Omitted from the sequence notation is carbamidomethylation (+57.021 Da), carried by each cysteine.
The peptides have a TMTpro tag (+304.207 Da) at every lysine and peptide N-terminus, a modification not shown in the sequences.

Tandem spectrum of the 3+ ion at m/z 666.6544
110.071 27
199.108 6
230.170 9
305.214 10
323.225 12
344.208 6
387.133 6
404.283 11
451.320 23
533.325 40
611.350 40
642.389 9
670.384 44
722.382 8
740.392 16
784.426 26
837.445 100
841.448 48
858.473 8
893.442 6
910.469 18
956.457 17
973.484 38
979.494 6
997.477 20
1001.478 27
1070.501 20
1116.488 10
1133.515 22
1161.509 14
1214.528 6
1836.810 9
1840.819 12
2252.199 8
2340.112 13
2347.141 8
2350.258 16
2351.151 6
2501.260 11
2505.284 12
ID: VEHNGCCPECK
Estimated probability: 0.99
Modified residues: only the fixed ones | Chemical formula: C69[13C]14H134N20[15N]4O26S3 | Monoisotopic mass: 1996.9414 Da | Mass error: -0.0 ppm | Bonds covered: 10 of 10 | Taxon: Rattus norvegicus | Observed mass: 1996.941 Da
Peaks accounted for: 837.45 is y4; 841.45 is b5; 670.38 is b3; 533.33 is b2; 611.35 is y2; 973.48 is a6; 1001.48 is b6; 110.07 is H immonium; 784.43 is b4; 451.32 is y1; 1133.52 is a7; 997.48 is y5; 740.39 is y3; 1161.51 is b7; 404.28 is b1; 305.21 is cleaved tag; 642.39 is a3; 722.38 is y3-H2O; 1214.53 is y7; 387.13 is internal CPE

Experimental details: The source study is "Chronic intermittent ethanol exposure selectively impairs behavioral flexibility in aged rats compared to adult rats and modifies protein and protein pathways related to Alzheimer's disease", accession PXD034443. organism=Rattus norvegicus. Sample details: material: hippocampus; time: young adult (8 weeks old at start); tmt mix: ethanol gavage and water gavage rats; fraction: 18. Proteins were digested with trypsin. The measurements were made on Q Exactive HF.